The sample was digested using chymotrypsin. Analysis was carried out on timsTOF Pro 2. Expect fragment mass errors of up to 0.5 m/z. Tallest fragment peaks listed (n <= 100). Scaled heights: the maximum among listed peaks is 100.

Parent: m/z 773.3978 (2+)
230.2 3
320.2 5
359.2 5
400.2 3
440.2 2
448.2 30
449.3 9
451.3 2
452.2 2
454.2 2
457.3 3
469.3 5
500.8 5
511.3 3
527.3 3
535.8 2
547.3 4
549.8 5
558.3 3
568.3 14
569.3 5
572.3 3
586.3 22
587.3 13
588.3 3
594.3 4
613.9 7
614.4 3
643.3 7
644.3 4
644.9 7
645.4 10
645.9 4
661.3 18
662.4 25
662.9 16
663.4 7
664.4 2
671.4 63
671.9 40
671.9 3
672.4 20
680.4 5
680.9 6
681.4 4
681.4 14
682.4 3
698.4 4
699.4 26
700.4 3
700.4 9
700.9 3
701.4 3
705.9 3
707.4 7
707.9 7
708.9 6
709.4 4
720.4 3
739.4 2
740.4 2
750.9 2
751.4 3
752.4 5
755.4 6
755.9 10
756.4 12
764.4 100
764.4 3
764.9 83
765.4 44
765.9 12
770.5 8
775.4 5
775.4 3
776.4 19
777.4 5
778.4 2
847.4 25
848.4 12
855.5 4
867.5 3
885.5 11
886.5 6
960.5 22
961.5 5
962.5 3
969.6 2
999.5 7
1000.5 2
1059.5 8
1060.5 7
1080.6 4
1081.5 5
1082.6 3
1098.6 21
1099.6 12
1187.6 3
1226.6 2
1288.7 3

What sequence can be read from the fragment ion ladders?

The precursor ion (m/z 773.3978, charge 2+) has a neutral mass of 1544.781 Da.

The y series goes from the C-terminus, and its starting value is water plus a proton (19.018):
y2 320.2: +301.2 = a gap, perhaps D + W
y3 448.2: +128.0 = K/Q
y4 547.3: +99.1 = V
y5 661.3: +114.0 = N
y6 776.4: +115.1 = D
y7 847.4: +71.0 = A
y8 960.5: +113.1 = L/I
y9 1059.5: +99.0 = V
y10 1187.6: +128.1 = K/Q
y11 1288.7: +101.1 = T
Remainder from the last y ion to MH+: 257.1 = a gap, perhaps A + W, or C(+57.02) + P, or E + K/Q, or R + T

b series, N-terminal residue first, counted from a proton (1.007):
b ion 359.2: +358.2 = a gap (residues unknown)
b ion 586.3: +227.1 = a gap, perhaps A + R, or K/Q + V, or L/I + N
b ion 699.4: +113.1 = L/I
b ion 770.5: +71.1 = A
b ion 885.5: +115.0 = D
b ion 999.5: +114.0 = N
b ion 1098.6: +99.1 = V
b ion 1226.6: +128.0 = K/Q
From: last b ion; to: whole peptide (MH+ - H2O); difference: 301.2 = a gap, perhaps D + W

That gives {257.1}T(K/Q)VLADNV(K/Q){301.2}; these steps do not settle the rest. Mass does not tell L from I, so L stands for either.

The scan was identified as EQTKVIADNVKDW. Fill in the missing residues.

The gap of 257.1 is EQ, calculated 257.101.
The gap of 301.2 is DW, calculated 301.106.
Calculated mass 1544.783 Da; observed 1544.781 Da.

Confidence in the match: near certain, 99%
Fragment assignments: 764.4 (precursor-H2O^2) | 671.4 (b12^2 or a6) | 448.2 (y3) | 699.4 (b6) | 847.4 (y7) | 586.3 (b5) | 960.5 (y8) | 1098.6 (b10) | 776.4 (y6) | 661.3 (y5) | 681.4 (b6-H2O) | 568.3 (b5-H2O) | 848.4 (y7 isotope) | 1099.6 (b10 isotope) | 885.5 (b8) | 449.3 (y3 isotope) | 770.5 (b7) | 1059.5 (y9) | 999.5 (b9) | 643.3 (y5-H2O) | 886.5 (b8 isotope) | 320.2 (y2) | 752.4 (b7-H2O) | 961.5 (y8 isotope) | 777.4 (y6 isotope) | 469.3 (b4-H2O) | 1081.5 (b10-NH3) | 359.2 (b3) | 1080.6 (b10-H2O) | 547.3 (y4) | 700.4 (b6 isotope) | 867.5 (b8-H2O) | 230.2 (a2) | 1082.6 (b10-NH3 isotope) | 558.3 (a5) | 1288.7 (y11) | 1187.6 (y10) | 1000.5 (b9 isotope) | 1226.6 (b11)